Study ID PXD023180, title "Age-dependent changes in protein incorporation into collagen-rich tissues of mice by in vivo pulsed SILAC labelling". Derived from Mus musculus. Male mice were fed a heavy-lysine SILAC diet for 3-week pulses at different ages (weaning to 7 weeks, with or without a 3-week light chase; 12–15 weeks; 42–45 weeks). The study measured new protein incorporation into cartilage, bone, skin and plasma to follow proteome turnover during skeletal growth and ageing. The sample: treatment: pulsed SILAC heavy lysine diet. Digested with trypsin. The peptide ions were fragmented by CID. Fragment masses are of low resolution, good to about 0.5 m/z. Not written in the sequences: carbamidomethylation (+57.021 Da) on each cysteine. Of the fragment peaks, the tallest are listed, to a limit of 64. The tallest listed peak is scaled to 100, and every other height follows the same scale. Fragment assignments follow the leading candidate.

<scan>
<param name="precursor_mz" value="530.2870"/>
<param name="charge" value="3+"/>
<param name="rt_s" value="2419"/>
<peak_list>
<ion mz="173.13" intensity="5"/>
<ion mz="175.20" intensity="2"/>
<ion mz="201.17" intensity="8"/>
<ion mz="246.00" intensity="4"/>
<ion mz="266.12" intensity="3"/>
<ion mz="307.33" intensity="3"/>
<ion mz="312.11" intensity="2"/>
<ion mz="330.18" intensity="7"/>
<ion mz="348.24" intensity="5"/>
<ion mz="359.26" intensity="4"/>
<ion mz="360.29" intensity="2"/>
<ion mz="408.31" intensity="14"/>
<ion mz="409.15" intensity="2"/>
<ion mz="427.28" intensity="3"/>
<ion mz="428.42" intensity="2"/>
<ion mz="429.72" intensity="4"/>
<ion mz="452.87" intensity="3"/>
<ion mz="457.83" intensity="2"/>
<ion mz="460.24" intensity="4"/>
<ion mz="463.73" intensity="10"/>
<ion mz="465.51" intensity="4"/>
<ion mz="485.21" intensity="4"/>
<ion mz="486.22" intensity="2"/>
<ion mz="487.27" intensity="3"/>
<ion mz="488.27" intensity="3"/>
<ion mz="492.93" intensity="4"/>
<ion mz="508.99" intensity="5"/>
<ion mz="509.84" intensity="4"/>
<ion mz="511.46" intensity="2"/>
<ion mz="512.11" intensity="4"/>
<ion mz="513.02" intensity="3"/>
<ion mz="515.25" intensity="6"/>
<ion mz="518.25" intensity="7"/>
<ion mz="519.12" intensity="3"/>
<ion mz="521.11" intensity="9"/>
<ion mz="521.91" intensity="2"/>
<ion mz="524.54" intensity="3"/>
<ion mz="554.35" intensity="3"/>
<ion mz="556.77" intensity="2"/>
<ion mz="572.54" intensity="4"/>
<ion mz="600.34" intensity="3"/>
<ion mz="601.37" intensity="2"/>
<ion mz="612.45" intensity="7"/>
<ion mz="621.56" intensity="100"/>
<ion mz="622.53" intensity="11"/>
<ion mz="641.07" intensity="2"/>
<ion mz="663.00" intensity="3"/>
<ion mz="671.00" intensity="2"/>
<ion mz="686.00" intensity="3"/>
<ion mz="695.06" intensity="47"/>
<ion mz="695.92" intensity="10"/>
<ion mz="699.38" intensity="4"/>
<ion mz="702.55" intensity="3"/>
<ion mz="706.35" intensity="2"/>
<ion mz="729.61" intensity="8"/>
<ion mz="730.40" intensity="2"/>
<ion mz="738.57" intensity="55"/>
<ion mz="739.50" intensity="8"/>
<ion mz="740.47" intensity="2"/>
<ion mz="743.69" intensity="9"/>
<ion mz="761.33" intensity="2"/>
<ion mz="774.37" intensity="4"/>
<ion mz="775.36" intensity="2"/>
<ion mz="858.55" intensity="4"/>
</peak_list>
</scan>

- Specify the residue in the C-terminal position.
  K, that is, lysine.

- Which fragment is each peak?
  y3 +GPK[Label:13C(6)] at 307.33 | y6 +NFK[Label:13C(6)] at 702.55 | y7++ +L at 408.31 | y11++ at 621.56 | y12++ +M[Oxidation] at 695.06 | y12+++ at 463.73 | y13++ +S at 738.57 | b2 +IS at 201.17 | b3 +M[Oxidation] at 348.24 | b7 at 774.37 | y13-H2O++ at 729.61 | a2 at 173.13 | b7 13C at 775.36

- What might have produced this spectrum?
  ISM[Oxidation]PDVDLNFK[Label:13C(6)]GPK[Label:13C(6)] (prob. 99%)